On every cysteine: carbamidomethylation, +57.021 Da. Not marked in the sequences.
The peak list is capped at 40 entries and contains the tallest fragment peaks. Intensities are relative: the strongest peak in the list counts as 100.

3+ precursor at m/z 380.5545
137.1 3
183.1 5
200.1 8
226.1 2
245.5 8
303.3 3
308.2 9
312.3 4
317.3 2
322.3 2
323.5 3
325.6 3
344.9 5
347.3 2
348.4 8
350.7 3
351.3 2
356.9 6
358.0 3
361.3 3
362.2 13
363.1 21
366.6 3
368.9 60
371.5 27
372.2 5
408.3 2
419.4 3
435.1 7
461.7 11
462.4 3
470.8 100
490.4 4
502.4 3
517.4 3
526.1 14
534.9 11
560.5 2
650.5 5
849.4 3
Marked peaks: y3+ at 362.2, y4+ at 419.4, y5+ at 490.4, y9++ at 470.8, y10++ at 534.9, b2+ at 200.1, b4+ at 408.3, b6+ at 650.5, b7++ at 361.3, b9+ at 849.4, y9-H2O++ at 461.7, y10-H2O++ at 526.1, b2-NH3+ at 183.1
Match: AQAHIEAGAK[+8.0142]K[+8.0142], probability 99%
Mods: a heavy SILAC label on K10 and a heavy SILAC label on K11
Chemical formula: C36[13C]12H82N12[15N]4O15
Monoisotopic mass: 1138.6430 Da
Mass error: -1.1 ppm
Precursor neutral mass: 1138.642 Da
Residues whose order the peaks leave open: A3-H4, I5-E6

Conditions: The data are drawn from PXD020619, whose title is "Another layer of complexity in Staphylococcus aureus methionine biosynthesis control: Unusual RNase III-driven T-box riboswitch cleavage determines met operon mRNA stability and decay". The biological material was derived from Staphylococcus aureus subsp. aureus str. Newman. Protease for the digest: trypsin. Frag. method: CID. Fragment m/z values are accurate only to about 0.5.